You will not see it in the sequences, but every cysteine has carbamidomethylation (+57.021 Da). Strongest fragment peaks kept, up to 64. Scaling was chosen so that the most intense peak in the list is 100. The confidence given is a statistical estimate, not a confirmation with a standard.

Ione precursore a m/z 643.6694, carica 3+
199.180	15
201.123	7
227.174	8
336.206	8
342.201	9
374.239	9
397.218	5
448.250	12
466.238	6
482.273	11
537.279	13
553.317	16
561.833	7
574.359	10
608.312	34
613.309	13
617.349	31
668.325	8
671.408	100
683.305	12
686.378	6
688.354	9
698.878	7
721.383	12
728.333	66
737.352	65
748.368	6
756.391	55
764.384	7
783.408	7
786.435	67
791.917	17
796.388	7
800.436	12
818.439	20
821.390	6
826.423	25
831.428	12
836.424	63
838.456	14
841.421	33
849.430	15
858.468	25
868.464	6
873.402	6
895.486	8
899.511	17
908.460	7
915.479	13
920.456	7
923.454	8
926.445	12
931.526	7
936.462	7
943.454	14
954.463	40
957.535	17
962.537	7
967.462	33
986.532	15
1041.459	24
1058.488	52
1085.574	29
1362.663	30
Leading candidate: LGPGGGKPVAQMVEAFQSR [highly likely, 90%]
Molecular formula: C84H137N25O25S
Backbone bonds with an ion: 8 of 18
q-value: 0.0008
Protein match: Aminotransferase class I/classII large domain-containing protein (PPAR00522_LOCUS736, A0A7S0UML8)
Explained peaks: 537.279 = y(4) | 608.312 = y(5) | 737.352 = y(6) | 836.424 = y(7) | 967.462 = y(8) | 1362.663 = y(12) | 831.428 = y(16)^2+ | 908.460 = y(18)^2+ | 962.537 = b(11) | 688.354 = b(15)-NH3^2+ | 397.218 = int PGGGK

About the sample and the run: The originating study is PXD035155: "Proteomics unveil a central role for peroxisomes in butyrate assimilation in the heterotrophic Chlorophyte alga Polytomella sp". Sampled organism(s): Polytomella sp. SAG 198.80. Sample conditions: strain: SAG 198.80; material: cells; medium: HBP medium with butyrate (1 gC/L); time: exponential growth phase. The digesting enzyme was trypsin. The peptides were measured on Q Exactive HF.